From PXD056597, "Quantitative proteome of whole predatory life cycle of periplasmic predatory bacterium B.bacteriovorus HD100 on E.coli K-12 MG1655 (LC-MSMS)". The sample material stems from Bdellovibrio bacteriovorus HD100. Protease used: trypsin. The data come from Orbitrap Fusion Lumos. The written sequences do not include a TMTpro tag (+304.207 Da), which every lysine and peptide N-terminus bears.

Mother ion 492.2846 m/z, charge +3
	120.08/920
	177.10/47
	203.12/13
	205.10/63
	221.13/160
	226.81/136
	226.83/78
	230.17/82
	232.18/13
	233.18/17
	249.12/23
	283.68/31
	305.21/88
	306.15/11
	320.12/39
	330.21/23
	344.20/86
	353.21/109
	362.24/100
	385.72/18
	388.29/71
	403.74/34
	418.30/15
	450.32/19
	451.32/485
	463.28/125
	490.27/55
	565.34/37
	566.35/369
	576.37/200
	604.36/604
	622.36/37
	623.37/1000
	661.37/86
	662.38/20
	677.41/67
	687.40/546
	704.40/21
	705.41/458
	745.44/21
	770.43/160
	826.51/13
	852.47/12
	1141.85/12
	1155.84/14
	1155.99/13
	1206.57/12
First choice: GEITFGDK (confidence 0.99)
Modified residues: only the fixed ones
Molecular formula: C54[13C]14H109N11[15N]4O20
Calculated monoisotopic mass: 1473.8324 Da
Bond coverage: 6 of 7
Protein match: Serine protease, subtilase family (Bd2269, Q6MKV8)
Neutral mass: 1473.832 Da
Peak assignments:
ion	m/z
y1	451.32
y2	566.35
y2++	283.68
y3	623.37
y4	770.43
y4++	385.72
b1	362.24
b3	604.36
b4	705.41
b5	852.47
b4-H2O	687.40
a2	463.28
a3	576.37
a4	677.41
int. FG-CO	177.10
int. FG	205.10
int. TF-CO	221.13
int. TF	249.12
int. FGD	320.12
imm F	120.08
tag ion	305.21